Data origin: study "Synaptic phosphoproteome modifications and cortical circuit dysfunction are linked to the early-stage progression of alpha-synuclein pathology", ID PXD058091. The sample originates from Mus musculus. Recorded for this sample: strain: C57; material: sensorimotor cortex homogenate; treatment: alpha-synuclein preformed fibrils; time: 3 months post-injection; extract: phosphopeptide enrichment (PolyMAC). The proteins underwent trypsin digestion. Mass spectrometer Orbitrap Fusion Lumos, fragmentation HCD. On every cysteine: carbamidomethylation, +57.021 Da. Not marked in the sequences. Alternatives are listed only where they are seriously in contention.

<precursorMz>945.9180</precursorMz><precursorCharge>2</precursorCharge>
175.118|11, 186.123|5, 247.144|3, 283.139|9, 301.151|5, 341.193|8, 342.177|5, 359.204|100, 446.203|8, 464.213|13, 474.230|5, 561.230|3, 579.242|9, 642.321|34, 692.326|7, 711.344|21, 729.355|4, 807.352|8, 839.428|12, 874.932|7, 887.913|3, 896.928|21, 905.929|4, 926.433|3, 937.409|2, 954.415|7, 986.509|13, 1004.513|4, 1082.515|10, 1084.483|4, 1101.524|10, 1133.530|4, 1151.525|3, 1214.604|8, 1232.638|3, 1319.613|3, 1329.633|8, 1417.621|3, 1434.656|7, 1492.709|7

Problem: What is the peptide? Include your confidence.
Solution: DGKYDLDFKS(ph)PADPSR
Certainty: 0.99

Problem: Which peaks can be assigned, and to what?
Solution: 175.12 = y1+, 186.12 = int(GK), 283.14 = b3-H2O+, 301.15 = b3+, 341.19 = y3-H2O+, 342.18 = y3-NH3+, 359.20 = y3+, 446.20 = b4-H2O+, 464.21 = b4+, 474.23 = y4+, 561.23 = b5-H2O+, 579.24 = b5+, 642.32 = y6+, 692.33 = b6+, 711.34 = y7-H3PO4+, 807.35 = b7+, 896.93 = parent-H3PO4++, 937.41 = y8+, 954.42 = b8+, 986.51 = y9-H3PO4+, 1082.52 = b9+, 1084.48 = y9+, 1101.52 = y10-H3PO4+, 1329.63 = y12-H3PO4+, 1434.66 = b13-H3PO4+, 1492.71 = y13-H3PO4+

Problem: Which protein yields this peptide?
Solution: Gamma-enolase (Eno2, P17183), residues 254 to 269.

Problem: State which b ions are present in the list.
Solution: b3, b4, b5, b6, b7, b8 and b9.